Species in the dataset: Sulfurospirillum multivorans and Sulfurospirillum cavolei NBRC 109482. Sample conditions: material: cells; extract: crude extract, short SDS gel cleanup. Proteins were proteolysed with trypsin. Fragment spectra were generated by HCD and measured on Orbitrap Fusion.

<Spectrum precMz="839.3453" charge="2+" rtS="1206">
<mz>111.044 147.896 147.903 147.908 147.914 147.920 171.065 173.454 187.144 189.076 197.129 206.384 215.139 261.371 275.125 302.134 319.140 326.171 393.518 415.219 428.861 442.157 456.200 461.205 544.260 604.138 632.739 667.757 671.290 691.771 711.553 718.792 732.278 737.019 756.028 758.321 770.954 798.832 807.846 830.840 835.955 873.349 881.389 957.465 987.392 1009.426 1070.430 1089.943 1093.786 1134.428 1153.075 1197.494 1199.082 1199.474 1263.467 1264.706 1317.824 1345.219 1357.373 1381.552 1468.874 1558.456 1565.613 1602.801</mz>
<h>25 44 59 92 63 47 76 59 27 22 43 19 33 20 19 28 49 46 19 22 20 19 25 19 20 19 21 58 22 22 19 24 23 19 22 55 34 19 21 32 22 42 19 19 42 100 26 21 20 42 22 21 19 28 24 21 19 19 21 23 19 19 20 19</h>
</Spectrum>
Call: ITEAEM(+15.99)NDSSQHHY
ID confidence: 99%
Modified residues: oxidation on M6
Bonds covered: 10 of 13
Source protein: Cytochrome d ubiquinol oxidase subunit II (cydB, A0AA86AM49)
Protein positions: 364-377
Protein's organism: Sulfurospirillum multivorans
Precursor neutral mass: 1676.676 Da
Stretches of unproven order: I1-T2, S10-Q11, H13-Y14
Fragment ions: 667.757 (y11++), 758.321 (y6+), 319.140 (y2+), 326.171 (b3-H2O+), 197.129 (b2-H2O+), 1134.428 (y9+), 987.392 (y8+), 873.349 (y7+), 215.139 (b2+), 1199.474 (y10-CH4SO+), 302.134 (int(TEA)), 187.144 (a2+), 1070.430 (y9-CH4SO+), 456.200 (y3+), 1263.467 (y10+), 732.278 (y12++), 415.219 (b4+), 671.290 (y5+), 544.260 (b5+)